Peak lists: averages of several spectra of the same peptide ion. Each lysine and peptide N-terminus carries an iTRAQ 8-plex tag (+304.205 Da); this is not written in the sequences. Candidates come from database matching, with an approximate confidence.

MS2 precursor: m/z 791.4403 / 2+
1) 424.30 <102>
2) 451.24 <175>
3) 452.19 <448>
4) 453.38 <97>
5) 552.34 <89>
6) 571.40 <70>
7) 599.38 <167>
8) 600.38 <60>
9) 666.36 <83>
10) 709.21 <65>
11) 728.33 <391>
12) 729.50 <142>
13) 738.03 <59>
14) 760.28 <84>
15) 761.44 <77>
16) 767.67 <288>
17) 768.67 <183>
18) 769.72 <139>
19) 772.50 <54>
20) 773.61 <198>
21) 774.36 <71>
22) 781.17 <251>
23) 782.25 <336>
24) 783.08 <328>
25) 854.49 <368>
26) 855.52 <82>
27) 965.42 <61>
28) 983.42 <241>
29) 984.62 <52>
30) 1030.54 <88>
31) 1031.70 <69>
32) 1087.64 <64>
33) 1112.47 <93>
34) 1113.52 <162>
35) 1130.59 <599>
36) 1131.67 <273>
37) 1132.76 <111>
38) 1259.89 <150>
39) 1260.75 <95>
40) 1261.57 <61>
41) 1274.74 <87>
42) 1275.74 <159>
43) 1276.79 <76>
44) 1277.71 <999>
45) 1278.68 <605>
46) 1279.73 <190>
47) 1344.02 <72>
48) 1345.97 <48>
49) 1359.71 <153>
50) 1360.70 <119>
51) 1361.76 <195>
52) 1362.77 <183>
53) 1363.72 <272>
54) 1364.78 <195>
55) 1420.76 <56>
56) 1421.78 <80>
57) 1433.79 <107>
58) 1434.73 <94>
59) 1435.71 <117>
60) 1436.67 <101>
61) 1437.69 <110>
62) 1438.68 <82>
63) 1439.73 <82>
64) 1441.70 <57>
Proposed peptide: FFESTNTK - high
Elemental formula: C58[13C]14H112N16[15N]2O21
Monoisotopic mass: 1580.8660 Da
Annotation: y1 (451.24); y2 (552.34); y3 (666.36); y4 (767.67); y5 (854.49); y6 (983.42); y7 (1130.59); b1 (452.19); b2 (599.38); b3 (728.33); b6 (1030.54); y6-H2O (965.42); a1 (424.30); a2 (571.40); b7-H2O or y7-NH3 (1113.52); prec-H2O(2+) (782.25); b1 iso1 (453.38); b2 iso1 (600.38); b3 iso1 (729.50); y4 iso1 (768.67); y5 iso1 (855.52); y6 iso1 (984.62); b6 iso1 (1031.70)

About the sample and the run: Sample species: Arabidopsis thaliana. Peptides were fragmented with CID. Fragment tolerance: 0.5 m/z.